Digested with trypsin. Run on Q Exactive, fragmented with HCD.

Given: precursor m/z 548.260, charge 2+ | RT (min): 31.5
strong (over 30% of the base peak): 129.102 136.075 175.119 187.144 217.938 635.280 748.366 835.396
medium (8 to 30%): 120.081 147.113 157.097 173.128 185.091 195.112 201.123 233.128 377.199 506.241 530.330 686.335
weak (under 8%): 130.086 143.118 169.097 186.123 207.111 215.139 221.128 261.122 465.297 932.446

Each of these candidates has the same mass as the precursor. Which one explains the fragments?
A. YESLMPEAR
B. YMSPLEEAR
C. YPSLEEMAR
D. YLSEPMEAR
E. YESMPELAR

It's C: YPSLEEMAR.

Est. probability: 99%
Peak assignments: {"imm Y": 136.075, "y(7)": 835.396, "y(1)": 175.119, "y(5)": 635.280, "y(6)": 748.366, "internal PS-28": 157.097, "internal PS": 185.091, "a(2)": 233.128, "y(4)": 506.241, "internal SL-28": 173.128, "internal SL": 201.123, "y(3)": 377.199, "b(2)": 261.122, "y(8)": 932.446}